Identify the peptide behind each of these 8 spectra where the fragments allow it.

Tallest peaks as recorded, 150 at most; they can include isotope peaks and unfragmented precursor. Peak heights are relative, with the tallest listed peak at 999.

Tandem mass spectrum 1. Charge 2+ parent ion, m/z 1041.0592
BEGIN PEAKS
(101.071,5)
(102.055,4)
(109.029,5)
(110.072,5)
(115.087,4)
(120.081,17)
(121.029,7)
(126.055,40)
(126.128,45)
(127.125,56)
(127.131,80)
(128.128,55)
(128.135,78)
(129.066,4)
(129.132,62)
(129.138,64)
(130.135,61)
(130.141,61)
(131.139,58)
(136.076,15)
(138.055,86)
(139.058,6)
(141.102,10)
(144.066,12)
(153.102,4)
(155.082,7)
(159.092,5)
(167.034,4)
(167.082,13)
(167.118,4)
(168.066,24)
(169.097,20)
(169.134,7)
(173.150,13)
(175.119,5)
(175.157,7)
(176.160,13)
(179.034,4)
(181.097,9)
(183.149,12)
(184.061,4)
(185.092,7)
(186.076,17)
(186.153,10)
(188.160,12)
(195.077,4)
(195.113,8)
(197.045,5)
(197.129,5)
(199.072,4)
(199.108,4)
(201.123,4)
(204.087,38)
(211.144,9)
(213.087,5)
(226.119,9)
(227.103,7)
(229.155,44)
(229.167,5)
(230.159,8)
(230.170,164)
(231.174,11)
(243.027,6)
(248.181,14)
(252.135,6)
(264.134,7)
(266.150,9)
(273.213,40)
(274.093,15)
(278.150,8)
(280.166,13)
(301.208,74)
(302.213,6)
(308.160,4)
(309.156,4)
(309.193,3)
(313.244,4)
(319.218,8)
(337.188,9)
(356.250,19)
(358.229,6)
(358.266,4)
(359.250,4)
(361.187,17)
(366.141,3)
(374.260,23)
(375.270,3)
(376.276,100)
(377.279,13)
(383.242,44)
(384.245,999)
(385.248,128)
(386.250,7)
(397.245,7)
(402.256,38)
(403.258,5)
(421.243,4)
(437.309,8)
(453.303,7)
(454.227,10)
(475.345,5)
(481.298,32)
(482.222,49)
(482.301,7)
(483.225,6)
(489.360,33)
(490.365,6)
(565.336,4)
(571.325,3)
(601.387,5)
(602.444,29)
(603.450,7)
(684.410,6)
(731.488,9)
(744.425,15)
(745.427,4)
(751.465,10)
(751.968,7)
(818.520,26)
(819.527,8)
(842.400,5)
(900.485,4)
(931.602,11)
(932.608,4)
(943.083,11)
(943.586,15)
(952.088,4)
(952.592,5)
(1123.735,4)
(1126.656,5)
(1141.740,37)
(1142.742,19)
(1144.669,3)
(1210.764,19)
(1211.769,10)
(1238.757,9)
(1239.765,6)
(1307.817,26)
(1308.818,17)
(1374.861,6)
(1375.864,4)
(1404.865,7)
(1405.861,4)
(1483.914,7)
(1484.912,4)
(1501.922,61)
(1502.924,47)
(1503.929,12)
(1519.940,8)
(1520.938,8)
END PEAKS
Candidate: (tmt)-AT(ph)PPPS(ph)PLLSELLK(tmt)
Reliability: 0.99
Alternative assignments: none
Elemental formula: C84[13C]8H157N17[15N]2O30P2 | Calculated monoisotopic mass: 2080.1028 Da | Share of listed intensity explained: 74%
Ion assignments:
102.055	immonium E
126.128	reporter ion
127.125	reporter ion
127.131	reporter ion
128.128	reporter ion
128.135	reporter ion
129.132	reporter ion
129.138	reporter ion
130.135	reporter ion
130.141	reporter ion
131.139	reporter ion
167.118	PP-CO internal
183.149	PL-CO internal
195.113	PP internal
201.123	LS internal
211.144	PL internal
230.170	intact tag
231.174	intact tag isotope
273.213	a1
301.208	b1
302.213	b1 isotope
358.266	y1-H2O
359.250	y1-NH3
376.276	y1
377.279	y1 isotope
384.245	b2-H3PO4
385.248	b2-H3PO4 isotope
386.250	b2-H3PO4 2nd isotope
454.227	a2
481.298	b3-H3PO4
482.222	b2
482.301	b3-H3PO4 isotope
483.225	b2 isotope
489.360	y2
490.365	y2 isotope
602.444	y3
603.450	y3 isotope
731.488	y4
751.465	y12-H3PO4 2+
751.968	y12-H3PO4 2+ isotope
818.520	y5
819.527	y5 isotope
842.400	b6-H3PO4
931.602	y6
932.608	y6 isotope
1123.735	y8-H2O
1141.740	y8
1142.742	y8 isotope
1210.764	y9-H3PO4
1211.769	y9-H3PO4 isotope
1307.817	y10-H3PO4
1308.818	y10-H3PO4 isotope
1404.865	y11-H3PO4
1405.861	y11-H3PO4 isotope
1501.922	y12-H3PO4
1502.924	y12-H3PO4 isotope
1503.929	y12-H3PO4 2nd isotope

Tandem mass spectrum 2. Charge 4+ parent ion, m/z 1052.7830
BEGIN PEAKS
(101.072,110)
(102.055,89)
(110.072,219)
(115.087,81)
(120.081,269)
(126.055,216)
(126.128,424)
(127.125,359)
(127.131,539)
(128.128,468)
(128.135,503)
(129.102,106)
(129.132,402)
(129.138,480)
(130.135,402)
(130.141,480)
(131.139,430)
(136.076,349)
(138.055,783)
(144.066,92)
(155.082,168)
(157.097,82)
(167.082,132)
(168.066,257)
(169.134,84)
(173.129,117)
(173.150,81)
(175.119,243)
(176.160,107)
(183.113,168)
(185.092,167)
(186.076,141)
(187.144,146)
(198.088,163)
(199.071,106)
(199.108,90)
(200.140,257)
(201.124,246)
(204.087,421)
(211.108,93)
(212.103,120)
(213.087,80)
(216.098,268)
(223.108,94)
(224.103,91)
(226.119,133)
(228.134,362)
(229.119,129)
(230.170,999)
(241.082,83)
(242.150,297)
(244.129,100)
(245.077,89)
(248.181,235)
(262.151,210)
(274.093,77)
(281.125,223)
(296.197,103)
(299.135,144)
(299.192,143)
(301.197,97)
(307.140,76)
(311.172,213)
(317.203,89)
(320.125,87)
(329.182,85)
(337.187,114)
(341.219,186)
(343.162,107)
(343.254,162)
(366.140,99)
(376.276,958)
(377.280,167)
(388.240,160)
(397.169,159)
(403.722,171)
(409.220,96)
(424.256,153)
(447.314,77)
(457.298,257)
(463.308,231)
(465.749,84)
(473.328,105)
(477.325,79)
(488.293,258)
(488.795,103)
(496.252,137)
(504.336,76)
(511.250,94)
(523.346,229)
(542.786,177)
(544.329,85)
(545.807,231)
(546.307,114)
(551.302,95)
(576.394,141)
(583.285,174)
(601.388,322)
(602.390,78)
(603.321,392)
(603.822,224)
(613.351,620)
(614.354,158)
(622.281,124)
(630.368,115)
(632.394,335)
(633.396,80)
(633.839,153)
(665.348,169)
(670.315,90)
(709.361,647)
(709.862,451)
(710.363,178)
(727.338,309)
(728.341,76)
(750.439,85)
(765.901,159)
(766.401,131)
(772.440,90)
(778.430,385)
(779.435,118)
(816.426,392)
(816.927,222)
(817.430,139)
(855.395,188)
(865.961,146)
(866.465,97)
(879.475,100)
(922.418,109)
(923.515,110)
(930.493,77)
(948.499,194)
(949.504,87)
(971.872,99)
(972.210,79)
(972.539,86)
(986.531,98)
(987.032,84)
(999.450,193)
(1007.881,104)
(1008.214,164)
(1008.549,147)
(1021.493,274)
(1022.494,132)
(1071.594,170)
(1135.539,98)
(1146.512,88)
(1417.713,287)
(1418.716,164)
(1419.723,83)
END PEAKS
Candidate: unassigned

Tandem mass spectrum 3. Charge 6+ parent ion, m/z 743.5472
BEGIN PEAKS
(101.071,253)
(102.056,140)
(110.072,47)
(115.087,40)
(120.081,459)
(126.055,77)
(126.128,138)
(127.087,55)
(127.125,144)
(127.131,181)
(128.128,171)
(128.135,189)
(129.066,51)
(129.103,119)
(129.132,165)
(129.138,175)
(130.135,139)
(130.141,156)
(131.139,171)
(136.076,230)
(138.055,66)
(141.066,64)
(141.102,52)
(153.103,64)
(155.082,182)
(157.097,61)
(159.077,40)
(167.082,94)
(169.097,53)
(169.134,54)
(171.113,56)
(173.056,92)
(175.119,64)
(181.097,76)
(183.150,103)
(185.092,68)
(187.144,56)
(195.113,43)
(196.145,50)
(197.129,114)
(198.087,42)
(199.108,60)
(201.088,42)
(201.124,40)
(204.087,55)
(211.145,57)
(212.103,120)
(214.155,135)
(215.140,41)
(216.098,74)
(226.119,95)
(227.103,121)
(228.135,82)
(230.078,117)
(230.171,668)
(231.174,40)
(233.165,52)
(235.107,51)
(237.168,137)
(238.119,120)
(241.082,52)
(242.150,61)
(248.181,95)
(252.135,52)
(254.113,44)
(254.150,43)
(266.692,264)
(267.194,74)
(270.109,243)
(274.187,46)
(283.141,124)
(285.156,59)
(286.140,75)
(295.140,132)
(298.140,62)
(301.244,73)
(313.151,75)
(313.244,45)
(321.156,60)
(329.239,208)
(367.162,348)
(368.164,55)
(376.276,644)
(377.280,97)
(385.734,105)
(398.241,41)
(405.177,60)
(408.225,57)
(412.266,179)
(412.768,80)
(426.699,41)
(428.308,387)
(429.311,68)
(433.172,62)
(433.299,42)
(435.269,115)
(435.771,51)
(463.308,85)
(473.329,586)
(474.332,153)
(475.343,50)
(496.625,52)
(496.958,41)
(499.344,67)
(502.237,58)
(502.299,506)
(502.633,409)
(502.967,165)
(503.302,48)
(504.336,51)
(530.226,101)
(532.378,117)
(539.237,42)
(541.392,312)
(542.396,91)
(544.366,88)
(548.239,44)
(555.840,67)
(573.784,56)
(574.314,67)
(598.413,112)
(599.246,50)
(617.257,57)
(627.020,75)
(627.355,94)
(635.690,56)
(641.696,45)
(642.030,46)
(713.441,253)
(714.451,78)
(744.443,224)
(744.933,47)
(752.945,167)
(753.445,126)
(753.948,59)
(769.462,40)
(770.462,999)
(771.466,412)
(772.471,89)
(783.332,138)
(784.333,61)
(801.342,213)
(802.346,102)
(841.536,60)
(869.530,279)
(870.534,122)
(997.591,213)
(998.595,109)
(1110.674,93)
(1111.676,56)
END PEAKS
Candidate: no reliable match

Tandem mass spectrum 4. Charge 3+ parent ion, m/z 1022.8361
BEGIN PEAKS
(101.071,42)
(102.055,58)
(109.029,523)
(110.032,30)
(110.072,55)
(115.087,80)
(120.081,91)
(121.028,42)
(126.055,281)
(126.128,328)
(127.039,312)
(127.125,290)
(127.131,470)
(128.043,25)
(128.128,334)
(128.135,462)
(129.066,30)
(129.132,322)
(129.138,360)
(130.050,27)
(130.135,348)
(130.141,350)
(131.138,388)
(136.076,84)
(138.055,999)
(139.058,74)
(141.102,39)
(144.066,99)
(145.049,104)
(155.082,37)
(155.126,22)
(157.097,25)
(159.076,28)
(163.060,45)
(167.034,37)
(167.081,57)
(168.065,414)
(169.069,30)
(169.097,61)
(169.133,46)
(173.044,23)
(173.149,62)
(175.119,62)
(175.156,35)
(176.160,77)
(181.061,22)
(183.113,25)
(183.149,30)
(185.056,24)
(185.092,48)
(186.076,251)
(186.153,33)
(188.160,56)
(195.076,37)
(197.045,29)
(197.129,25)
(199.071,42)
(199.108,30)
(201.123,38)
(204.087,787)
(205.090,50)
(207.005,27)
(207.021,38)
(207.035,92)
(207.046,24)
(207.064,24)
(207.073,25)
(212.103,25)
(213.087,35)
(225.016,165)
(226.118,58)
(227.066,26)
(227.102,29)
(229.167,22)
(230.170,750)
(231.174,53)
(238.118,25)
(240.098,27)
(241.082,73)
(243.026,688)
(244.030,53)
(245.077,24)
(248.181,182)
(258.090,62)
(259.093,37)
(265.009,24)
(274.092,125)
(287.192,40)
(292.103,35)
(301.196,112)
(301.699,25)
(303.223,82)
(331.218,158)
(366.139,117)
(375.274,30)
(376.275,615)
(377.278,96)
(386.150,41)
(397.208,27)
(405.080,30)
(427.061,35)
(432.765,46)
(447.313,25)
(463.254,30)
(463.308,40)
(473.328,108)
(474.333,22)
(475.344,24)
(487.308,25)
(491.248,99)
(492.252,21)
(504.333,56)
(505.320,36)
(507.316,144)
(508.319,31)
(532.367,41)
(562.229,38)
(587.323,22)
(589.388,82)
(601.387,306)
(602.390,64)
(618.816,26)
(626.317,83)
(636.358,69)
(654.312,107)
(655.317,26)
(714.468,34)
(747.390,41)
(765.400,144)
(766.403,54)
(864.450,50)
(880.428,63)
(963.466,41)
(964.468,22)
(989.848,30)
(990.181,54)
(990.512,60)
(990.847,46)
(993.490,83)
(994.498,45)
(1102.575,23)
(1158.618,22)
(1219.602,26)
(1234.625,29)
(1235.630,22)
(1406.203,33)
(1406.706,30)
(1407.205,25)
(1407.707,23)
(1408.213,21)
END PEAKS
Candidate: not identified

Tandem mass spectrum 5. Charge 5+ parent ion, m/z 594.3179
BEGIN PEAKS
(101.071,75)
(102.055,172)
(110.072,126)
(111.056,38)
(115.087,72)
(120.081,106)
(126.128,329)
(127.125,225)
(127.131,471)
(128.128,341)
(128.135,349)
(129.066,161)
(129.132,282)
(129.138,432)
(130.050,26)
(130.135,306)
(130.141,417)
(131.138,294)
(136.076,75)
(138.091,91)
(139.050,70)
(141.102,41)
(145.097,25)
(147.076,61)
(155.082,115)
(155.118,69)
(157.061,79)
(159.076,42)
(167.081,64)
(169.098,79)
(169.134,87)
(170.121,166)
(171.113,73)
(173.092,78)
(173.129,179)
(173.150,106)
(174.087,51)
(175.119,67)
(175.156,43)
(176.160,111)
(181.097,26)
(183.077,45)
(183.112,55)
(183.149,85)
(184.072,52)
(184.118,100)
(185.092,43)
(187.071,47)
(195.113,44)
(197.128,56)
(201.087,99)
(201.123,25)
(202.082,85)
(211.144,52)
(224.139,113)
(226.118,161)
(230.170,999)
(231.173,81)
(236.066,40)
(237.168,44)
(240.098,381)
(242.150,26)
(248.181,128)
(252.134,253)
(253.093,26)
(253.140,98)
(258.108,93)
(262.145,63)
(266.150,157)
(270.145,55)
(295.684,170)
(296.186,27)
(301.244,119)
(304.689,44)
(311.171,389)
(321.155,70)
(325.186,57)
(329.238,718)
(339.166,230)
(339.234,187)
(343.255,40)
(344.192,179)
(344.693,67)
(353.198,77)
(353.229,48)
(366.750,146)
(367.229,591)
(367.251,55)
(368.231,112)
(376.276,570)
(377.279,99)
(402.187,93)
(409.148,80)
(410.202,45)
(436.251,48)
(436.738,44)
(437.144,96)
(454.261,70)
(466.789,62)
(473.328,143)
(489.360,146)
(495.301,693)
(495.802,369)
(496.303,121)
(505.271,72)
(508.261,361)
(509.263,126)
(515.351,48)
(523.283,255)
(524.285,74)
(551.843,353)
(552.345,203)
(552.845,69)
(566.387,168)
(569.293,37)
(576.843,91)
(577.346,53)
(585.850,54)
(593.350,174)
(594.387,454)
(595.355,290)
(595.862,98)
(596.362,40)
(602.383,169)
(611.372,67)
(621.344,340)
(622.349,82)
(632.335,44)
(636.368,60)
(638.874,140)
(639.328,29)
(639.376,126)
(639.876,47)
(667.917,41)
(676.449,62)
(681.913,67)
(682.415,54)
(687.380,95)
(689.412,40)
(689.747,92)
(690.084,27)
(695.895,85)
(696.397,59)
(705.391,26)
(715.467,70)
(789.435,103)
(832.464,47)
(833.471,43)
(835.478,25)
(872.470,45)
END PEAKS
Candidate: unknown

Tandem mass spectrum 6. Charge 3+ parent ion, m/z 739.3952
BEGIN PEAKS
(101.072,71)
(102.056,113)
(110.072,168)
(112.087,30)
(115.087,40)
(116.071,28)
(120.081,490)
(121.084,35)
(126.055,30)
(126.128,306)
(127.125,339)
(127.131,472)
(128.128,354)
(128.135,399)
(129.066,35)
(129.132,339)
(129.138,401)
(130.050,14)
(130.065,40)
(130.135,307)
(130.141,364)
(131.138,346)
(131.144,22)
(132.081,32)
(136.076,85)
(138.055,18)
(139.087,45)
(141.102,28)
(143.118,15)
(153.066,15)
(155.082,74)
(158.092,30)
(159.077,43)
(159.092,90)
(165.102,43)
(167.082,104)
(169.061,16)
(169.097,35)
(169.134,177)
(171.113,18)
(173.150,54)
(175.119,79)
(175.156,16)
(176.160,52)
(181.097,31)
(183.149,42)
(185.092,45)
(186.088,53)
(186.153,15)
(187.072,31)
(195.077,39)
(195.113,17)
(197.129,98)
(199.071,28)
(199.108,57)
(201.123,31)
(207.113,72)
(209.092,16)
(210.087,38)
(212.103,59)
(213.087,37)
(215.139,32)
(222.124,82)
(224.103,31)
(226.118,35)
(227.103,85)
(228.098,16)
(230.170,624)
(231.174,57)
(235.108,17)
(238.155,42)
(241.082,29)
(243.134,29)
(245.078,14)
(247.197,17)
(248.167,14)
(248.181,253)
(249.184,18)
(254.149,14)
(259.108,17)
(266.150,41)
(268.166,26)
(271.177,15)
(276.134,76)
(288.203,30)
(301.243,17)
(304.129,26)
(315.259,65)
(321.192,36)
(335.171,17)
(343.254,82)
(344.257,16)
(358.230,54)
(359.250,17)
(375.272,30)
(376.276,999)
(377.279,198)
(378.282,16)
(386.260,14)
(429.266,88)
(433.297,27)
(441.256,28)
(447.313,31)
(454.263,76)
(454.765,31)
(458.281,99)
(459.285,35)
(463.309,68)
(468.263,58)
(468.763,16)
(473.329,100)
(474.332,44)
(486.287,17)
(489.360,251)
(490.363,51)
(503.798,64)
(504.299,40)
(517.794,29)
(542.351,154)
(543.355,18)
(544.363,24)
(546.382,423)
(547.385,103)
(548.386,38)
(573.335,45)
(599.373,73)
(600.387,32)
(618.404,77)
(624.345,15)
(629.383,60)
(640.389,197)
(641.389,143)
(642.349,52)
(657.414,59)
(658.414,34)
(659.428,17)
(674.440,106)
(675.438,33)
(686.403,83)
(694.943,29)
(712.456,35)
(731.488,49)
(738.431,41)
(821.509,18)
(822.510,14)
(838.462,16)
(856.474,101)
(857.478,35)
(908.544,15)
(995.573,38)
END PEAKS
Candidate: (tmt)-QAISGTS(ph)PVASSFQGIK(tmt)
Reliability: 0.80
Alternative assignments: (tmt)-QAISGT(ph)SPVASSFQGIK(tmt) (0.15)
The peaks do not settle the modification site.
From protein: Breast cancer type 2 susceptibility protein (BRCA2, P51587) | Protein's organism: Homo sapiens
Ion assignments for the leading candidate:
101.072	immonium Q
120.081	immonium F
121.084	immonium F isotope
126.128	reporter ion
127.125	reporter ion
127.131	reporter ion
128.128	reporter ion
128.135	reporter ion
129.132	reporter ion
129.138	reporter ion
130.135	reporter ion
130.141	reporter ion
131.138	reporter ion
131.144	reporter ion
230.170	intact tag
231.174	intact tag isotope
268.166	PVA internal
358.230	b1
359.250	y1-NH3
376.276	y1
377.279	y1 isotope
378.282	y1 2nd isotope
429.266	b2
489.360	y2
490.363	y2 isotope
542.351	b3
543.355	b3 isotope
546.382	y3
547.385	y3 isotope
548.386	y3 2nd isotope
629.383	b4
657.414	y4-NH3
658.414	a5
659.428	a5 isotope
674.440	y4
675.438	y4 isotope
686.403	b5
821.509	y5
822.510	y5 isotope
856.474	b7-H3PO4
857.478	b7-H3PO4 isotope
908.544	y6
995.573	y7

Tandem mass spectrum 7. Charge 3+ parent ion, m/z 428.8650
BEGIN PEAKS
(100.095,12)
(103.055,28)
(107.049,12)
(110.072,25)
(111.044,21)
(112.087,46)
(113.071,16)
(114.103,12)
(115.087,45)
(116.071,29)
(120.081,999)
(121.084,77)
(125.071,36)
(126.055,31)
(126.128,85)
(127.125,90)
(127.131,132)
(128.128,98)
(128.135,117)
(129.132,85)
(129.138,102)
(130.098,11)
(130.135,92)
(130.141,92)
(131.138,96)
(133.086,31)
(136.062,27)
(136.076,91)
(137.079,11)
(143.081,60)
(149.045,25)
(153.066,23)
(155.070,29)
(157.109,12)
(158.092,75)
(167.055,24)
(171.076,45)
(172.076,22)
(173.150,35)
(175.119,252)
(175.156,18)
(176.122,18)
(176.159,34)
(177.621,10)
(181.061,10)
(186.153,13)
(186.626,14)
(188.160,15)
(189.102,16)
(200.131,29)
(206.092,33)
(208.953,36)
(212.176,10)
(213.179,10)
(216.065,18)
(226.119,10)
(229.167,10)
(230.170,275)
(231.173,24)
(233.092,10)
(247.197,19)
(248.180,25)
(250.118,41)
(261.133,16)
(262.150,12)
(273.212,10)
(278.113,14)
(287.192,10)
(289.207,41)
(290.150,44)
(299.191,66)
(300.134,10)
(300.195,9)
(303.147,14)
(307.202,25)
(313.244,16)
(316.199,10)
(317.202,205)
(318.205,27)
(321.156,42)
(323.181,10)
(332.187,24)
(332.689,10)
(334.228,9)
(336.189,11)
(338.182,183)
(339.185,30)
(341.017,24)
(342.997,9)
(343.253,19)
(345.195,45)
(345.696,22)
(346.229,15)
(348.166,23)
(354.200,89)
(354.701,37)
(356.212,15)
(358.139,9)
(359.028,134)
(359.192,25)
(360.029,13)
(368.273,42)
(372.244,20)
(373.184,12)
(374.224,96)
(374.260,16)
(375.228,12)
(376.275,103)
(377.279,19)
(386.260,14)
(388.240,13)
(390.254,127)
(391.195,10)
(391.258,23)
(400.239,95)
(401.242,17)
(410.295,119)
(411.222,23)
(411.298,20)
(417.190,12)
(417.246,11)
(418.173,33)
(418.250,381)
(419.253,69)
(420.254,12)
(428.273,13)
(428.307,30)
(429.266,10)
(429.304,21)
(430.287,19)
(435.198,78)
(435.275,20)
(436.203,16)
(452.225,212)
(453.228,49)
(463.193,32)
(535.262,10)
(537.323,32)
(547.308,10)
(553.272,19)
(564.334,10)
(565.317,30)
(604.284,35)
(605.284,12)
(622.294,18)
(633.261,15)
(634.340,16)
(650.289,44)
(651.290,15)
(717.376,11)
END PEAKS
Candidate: (tmt)-STFS(ph)TNYR
Reliability: 0.90
Alternative assignments: (tmt)-STFST(ph)NYR (0.05)
The peaks do not settle the modification site.
Elemental formula: C50[13C]4H83N13[15N]O20P | Calculated monoisotopic mass: 1283.5750 Da | Share of listed intensity explained: 64% | From protein: Keratin, type I cytoskeletal 18 (KRT18, P05783) | Protein's organism: Homo sapiens
Ion assignments for the leading candidate:
112.087	immonium R-NH3
120.081	immonium F
121.084	immonium F isotope
126.128	reporter ion
127.125	reporter ion
127.131	reporter ion
128.128	reporter ion
128.135	reporter ion
129.132	reporter ion
129.138	reporter ion
130.135	reporter ion
130.141	reporter ion
131.138	reporter ion
136.076	immonium Y
137.079	immonium Y isotope
157.109	y1-H2O
158.092	y1-NH3
175.119	y1
176.122	y1 isotope
230.170	intact tag
231.173	intact tag isotope
250.118	NY-CO internal
278.113	NY internal
289.207	a1
317.202	b1
318.205	b1 isotope
321.156	y2-NH3
338.182	y2
339.185	y2 isotope
390.254	a2
391.258	a2 isotope
400.239	b2-H2O
401.242	b2-H2O isotope
418.250	b2
419.253	b2 isotope
420.254	b2 2nd isotope
435.198	y3-NH3
436.203	y3-NH3 isotope
452.225	y3
453.228	y3 isotope
535.262	y4-H2O
537.323	a3
547.308	b3-H2O
553.272	y4
565.317	b3
622.294	y5-H3PO4
634.340	b4-H3PO4

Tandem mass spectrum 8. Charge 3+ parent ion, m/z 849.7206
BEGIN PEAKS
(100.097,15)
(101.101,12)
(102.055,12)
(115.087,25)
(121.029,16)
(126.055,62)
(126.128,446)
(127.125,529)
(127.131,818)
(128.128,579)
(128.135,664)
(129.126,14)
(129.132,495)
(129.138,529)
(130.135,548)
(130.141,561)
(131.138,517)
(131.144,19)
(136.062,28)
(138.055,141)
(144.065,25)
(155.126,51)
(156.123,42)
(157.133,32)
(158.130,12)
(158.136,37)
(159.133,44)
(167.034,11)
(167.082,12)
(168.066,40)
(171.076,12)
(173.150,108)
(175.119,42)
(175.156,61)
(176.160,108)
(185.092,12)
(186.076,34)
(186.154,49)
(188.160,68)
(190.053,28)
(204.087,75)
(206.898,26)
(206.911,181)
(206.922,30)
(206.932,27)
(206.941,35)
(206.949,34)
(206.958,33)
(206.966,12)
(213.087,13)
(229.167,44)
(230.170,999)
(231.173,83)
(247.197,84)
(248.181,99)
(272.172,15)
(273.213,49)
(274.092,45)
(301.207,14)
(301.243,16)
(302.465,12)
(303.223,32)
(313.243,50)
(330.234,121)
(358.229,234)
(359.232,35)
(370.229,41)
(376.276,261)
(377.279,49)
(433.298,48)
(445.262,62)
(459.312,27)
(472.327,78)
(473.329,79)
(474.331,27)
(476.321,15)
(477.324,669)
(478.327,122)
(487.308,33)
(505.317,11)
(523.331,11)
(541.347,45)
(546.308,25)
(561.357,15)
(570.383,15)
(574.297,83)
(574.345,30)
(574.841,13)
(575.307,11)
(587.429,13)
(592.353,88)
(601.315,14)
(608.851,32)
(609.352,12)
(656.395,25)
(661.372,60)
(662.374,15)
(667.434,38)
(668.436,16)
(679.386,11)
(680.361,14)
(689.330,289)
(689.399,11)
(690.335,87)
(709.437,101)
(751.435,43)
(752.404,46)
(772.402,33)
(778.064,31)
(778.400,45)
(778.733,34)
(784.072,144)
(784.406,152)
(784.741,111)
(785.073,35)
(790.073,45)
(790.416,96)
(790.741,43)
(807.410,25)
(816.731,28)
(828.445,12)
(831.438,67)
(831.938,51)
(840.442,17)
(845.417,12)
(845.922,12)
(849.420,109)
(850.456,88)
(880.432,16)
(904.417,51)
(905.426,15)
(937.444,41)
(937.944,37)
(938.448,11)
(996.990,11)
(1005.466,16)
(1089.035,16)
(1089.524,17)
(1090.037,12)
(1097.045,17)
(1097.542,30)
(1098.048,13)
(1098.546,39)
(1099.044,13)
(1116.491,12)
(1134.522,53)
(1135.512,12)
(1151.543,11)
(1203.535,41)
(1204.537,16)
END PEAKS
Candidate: not identified

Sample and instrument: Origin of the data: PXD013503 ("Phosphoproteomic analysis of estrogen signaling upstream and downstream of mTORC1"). Organism: Homo sapiens. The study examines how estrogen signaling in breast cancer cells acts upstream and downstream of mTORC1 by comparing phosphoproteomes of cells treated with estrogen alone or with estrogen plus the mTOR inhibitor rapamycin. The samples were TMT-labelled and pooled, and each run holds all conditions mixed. Cells digested with trypsin, TMT-labelled, phosphopeptide-enriched and fractionated; LC-MS/MS on a Q Exactive. Acquisition was done on Q Exactive.